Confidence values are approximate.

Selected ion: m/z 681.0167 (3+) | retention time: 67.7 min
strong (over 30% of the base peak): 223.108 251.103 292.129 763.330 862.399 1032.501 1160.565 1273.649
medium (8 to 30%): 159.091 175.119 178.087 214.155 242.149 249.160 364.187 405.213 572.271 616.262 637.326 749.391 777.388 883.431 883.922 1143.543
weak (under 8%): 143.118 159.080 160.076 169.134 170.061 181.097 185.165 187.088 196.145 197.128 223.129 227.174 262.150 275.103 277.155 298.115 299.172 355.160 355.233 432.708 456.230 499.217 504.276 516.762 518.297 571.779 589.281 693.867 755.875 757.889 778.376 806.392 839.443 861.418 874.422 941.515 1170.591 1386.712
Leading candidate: SYLYQILQGIVFC[Carbamidomethyl]H[Carbamidomethyl]SR
Match probability: 0.90
Theoretical neutral mass: 2040.0251 Da; Precursor error: +1.5 ppm; Explained intensity: 76%; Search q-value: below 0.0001; Organism: Homo sapiens; Neutral mass: 2040.028 Da; Order not fixed by the main ion series: S1-Y2, G9-I10
Peak annotations: 223.108: a2, 1032.501: y8, 251.103: b2, 862.399: y6, 292.129: internal YQ, 763.330: y5, 1160.565: y9, 1273.649: y10, 405.213: internal LYQ, 572.271: y9-NH3++, 364.187: b3, 616.262: y4, 637.326: y10++, 749.391: y12-NH3++, 242.149: internal QI, 175.119: y1, 1143.543: y9-NH3, 214.155: internal QI-CO, 249.160: internal YL-CO, 693.867: y11++, 299.172: internal LQG, 456.230: y3, 1386.712: y11, 516.762: y8++, 518.297: internal LYQI, 839.443: y13++, 262.150: y2, 757.889: y12++, 571.779: y9-H2O++, 227.174: internal IL, 277.155: internal YL, 355.233: internal QIL

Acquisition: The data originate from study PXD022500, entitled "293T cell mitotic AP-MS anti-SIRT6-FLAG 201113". Taxonomy: Homo sapiens. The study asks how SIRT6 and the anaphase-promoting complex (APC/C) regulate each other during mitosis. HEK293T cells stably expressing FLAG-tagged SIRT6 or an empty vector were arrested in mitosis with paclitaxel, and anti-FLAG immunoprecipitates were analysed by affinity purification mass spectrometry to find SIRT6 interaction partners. Recorded for this sample: strain: HEK293T; material: cells; treatment: paclitaxel (mitotic arrest); time: mitosis; medium: DMEM with 10% fetal bovine serum; extract: anti-FLAG immunoprecipitation, in-gel digest. Enzyme: trypsin. The instrument was Q Exactive HF, and the fragmentation method was HCD.